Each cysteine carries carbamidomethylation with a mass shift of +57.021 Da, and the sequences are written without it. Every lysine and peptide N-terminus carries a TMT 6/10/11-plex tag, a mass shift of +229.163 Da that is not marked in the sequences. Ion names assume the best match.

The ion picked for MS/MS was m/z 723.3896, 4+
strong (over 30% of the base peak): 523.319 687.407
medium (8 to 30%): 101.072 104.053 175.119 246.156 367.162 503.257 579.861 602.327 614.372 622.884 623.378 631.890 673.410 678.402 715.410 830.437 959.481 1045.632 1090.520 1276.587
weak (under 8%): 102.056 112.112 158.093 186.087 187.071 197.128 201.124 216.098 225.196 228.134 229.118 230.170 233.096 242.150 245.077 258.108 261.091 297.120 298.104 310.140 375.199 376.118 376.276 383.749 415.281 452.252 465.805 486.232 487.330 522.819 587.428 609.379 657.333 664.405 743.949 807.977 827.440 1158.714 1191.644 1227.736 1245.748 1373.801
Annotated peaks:
- y1, 175.119
- y2, 246.156
- y3, 375.199
- y4, 503.257
- y5, 602.327
- y6, 715.410
- y7, 830.437
- y8, 959.481
- y9, 1090.520
- y11, 1276.587
- b1, 587.428
- b3^2, 415.281
- b4^2, 465.805
- b5, 1045.632
- b5^2, 523.319
- b6, 1158.714
- b6^2, 579.861
- b7, 1245.748
- b7^2, 623.378
- b8, 1373.801
- b8^2, 687.407
- b9^2, 743.949
- b10^2, 807.977
- y1-NH3, 158.093
- y4-NH3, 486.232
- b7-H2O, 1227.736
- b7-H2O^2, 614.372
- b8-H2O^2, 678.402
- QG internal, 186.087
- GE internal, 187.071
- IS internal, 201.124
- SQ internal, 216.098
- VQ internal, 228.134
- DI internal, 229.118
- EM-CO internal, 233.096
- QI internal, 242.150
- ED internal, 245.077
- QE internal, 258.108
- EM internal, 261.091
- MED internal, 376.118
- Imm-Q, 101.072
- Imm-E, 102.056
- Imm-M, 104.053
- cleaved tag, 230.170
Top hit: KLETDISQIQGEMEDIVQEAR (confidence 99%)
Molecular formula: C117[13C]8H210N30[15N]2O43S; Calculated monoisotopic mass: 2889.5159 Da; Intensity explained: 82%; Bond coverage: 18 of 20; Measured neutral mass: 2889.529 Da; Order not shown by the fragments: L2-E3, G11-E12

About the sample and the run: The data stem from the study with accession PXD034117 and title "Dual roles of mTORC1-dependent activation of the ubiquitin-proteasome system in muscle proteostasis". The sample originates from Mus musculus. The sample: material: skeletal muscle. The digestion used trypsin. For these measurements the instrument was Q Exactive HF.